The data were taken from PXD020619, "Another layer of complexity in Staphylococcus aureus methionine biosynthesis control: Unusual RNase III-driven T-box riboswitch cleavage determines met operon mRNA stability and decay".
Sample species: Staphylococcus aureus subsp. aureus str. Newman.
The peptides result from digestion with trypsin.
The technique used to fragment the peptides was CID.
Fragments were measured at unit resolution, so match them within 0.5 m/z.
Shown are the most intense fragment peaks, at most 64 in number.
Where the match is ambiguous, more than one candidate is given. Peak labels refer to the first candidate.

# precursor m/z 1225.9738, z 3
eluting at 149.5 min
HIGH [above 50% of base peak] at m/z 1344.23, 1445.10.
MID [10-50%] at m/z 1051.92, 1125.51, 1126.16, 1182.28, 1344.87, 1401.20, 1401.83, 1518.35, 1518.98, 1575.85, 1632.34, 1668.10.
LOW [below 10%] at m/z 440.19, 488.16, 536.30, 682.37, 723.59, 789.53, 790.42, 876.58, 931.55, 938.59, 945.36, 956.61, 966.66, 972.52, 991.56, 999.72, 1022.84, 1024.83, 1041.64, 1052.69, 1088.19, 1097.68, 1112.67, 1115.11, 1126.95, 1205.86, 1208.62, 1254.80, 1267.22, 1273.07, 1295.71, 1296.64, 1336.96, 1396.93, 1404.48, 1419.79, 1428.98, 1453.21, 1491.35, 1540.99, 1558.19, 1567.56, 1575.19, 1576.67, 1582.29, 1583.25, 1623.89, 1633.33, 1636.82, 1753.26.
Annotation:
1022.84: y10
1273.07: y12 +HL
1051.92: y19^2+
1125.51: y20^2+ +F
1344.23: y24^2+
1401.20: y25^2+ +N
1632.34: y29^2+
789.53: b8
876.58: b9 +S
1567.56: b29^2+
1401.83: y13-H2O
790.42: b8 13C
Putative peptide: GADVAIDFSNPNLLFPLLDEDFHLPLVVATTGEK[Label:13C(6)15N(2)] 90%
Chemical formula: C163[13C]6H259N37[15N]2O52
Theoretical neutral mass: 3674.8963 Da
Error: +0.9 ppm
Matched intensity: 36%
Cleavages seen: 9 of 33
Source protein: 4-hydroxy-tetrahydrodipicolinate reductase (dapB, A6QGU7)
Position in protein: 51-84
Measured neutral mass: 3674.900 Da
Order taken from the database: G1-A5, I6-F8, P11-L14, P16-F22, H23-L24, P25-A29, T30-K34